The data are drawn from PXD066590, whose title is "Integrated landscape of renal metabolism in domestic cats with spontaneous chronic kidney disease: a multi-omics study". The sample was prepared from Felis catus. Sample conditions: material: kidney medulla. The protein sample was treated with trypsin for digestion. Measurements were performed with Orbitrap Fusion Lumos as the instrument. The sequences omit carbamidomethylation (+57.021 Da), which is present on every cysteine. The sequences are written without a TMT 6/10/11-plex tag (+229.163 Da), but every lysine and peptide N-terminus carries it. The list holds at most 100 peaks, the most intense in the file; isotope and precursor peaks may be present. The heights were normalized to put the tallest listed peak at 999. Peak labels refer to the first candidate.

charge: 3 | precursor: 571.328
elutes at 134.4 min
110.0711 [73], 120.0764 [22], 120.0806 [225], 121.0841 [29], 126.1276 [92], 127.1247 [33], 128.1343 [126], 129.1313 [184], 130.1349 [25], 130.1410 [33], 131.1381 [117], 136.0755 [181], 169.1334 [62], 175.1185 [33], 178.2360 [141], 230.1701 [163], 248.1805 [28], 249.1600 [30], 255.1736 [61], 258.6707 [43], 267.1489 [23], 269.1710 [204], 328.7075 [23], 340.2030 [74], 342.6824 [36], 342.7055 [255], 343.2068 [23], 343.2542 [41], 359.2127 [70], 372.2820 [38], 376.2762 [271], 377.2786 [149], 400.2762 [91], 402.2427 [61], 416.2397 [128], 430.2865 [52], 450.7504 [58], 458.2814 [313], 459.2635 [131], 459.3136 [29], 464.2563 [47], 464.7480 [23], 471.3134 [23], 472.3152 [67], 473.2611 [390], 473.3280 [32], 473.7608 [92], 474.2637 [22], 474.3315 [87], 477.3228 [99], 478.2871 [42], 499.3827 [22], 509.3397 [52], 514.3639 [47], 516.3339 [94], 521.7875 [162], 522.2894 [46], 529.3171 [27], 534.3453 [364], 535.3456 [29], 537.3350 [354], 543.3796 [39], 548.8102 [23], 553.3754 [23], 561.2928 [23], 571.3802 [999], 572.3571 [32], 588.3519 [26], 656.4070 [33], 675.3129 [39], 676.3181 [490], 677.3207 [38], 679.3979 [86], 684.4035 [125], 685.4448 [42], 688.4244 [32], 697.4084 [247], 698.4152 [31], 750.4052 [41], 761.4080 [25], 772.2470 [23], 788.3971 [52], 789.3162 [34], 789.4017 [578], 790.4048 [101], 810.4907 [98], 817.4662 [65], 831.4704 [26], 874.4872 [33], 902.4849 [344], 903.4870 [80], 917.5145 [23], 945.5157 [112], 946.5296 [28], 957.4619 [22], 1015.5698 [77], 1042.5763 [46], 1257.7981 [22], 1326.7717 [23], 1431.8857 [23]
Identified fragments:
y1+ +K 376.2762
y2+ +T 477.3228
y3+ +G 534.3453
y4+ +Y 697.4084
y5+ +L 810.4907
b3+ +MAE 561.2928
b4+ +D 676.3181
b5+ +L 789.4017
b6+ +I 902.4849
b7+ +L 1015.5698
y2-H2O+ 459.3136
y3-H2O+ 516.3339
y3-H2O++ 258.6707
y4-H2O+ 679.3979
y4-H2O++ 340.2030
a5+ 761.4080
a6+ 874.4872
imm. Y 136.0755
whole tag 230.1701
tag reporter 126.1276
tag reporter 127.1247
tag reporter 128.1343
tag reporter 129.1313
tag reporter 130.1349
tag reporter 130.1410
tag reporter 131.1381
y1+ M+1 377.2786
y3+ M+1 535.3456
b4+ M+1 677.3207
y4+ M+1 698.4152
b5+ M+1 790.4048
b6+ M+1 903.4870
Shortlist:
* MAEDLILYGTK	0.99
Share of listed intensity explained: 43%
Bonds covered: 8 of 10
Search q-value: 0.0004
Measured neutral mass: 1710.962 Da
Order taken from the database: M1-E3